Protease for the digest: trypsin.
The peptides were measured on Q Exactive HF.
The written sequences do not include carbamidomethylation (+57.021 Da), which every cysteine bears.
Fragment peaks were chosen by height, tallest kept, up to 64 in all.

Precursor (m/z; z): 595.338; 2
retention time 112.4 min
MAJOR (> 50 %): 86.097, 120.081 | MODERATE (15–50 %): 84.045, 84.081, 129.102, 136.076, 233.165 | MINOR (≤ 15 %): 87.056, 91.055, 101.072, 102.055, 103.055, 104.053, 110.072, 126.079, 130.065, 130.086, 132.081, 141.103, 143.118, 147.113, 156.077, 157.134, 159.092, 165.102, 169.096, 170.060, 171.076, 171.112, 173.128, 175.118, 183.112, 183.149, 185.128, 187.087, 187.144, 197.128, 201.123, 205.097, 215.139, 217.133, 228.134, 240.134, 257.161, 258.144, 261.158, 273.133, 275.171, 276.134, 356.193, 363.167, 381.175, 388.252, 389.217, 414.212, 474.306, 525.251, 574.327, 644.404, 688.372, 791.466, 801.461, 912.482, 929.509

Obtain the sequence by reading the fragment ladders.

The precursor ion at m/z 595.338 carries charge 2+, so its neutral mass is 1188.661 Da.

Take water plus a proton (19.018) as the start and read the y series from the C-terminus:
y1 147.113: +128.095 = K
y2 275.171: +128.058 = Q
y3 388.252: +113.081 = L/I
y4 574.327: +186.075 = W
y5 688.372: +114.045 = N
y6 801.461: +113.089 = L/I
y7 929.509: +128.048 = Q
Intact peptide (MH+) less the final y ion: 260.16 = tentatively F + L/I, order unknown

b ladder, starting at 1.007 for a proton, read from the N-terminus:
b2 261.158: +260.151 = tentatively F + L/I, order unknown
b3 389.217: +128.059 = Q

Combined: <260.151>QLNWLQK. These steps give only the mass of each gap. L = Leu or Ile.

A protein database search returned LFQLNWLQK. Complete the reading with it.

Gap 260.151 -> LF (260.152)
Calculated mass 1188.666 Da; observed 1188.661 Da.

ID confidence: confident
Labelled peaks:
mz,ion
84.045,Imm-Q-NH3
84.081,Imm-K-NH3
86.097,Imm-L/I
87.056,Imm-N
101.072,Imm-Q
120.081,Imm-F
129.102,y1-H2O
130.086,y1-NH3
147.113,y1
159.092,Imm-W
228.134,internal-LN
233.165,a2
257.161,y2-H2O
258.144,y2-NH3
261.158,b2
275.171,y2
276.134,internal-FQ
356.193,internal-QLN
388.252,y3
389.217,b3
414.212,internal-LNW
574.327,y4
688.372,y5
801.461,y6
912.482,y7-NH3
929.509,y7